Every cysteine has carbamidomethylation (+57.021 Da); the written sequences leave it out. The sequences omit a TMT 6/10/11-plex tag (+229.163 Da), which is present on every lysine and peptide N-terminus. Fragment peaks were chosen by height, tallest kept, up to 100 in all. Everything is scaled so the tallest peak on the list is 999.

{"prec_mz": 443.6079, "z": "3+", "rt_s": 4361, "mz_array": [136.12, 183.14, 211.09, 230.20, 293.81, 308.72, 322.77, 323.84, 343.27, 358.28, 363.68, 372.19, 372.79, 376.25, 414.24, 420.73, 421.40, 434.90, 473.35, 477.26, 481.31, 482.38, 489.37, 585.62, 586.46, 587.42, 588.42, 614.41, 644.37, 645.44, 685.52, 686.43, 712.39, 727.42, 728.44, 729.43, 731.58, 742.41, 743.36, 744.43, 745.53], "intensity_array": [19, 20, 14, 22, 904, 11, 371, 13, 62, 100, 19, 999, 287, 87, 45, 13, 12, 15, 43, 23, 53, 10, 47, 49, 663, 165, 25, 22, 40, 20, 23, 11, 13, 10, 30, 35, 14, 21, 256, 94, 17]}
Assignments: 376.25 y1 +K | 489.37 y2 +L | 586.46 y3 +P | 293.81 y3²⁺ | 685.52 y4 +V | 343.27 y4²⁺ | 481.31 b2 +NH | 644.37 b3 +Y | 322.77 b3²⁺ | 743.36 b4 +V | 372.19 b4²⁺ | 477.26 b6²⁺ +PL | 358.28 y1-H2O | 482.38 b2+i | 587.42 y3+i | 645.44 b3+i | 686.43 y4+i | 744.43 b4+i
Top candidate: NHYVPLK
Posterior probability: 0.99
Monoisotopic mass: 1327.8018 Da | Source protein: Uveal autoantigen with coiled-coil domains and ankyrin repeats (UACA, Q9BZF9) | Order not fixed by the main ion series: N1-H2

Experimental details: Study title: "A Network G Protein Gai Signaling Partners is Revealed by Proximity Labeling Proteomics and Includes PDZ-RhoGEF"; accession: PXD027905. The sample comes from Homo sapiens. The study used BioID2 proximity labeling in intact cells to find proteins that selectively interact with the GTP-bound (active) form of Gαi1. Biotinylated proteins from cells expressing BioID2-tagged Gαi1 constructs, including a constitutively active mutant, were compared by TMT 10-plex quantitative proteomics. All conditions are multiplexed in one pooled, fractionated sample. Protein digestion was performed with trypsin. Spectra were acquired by CID fragmentation; the instrument was Orbitrap Fusion. Low-resolution MS/MS; allow 0.5 m/z on fragment masses.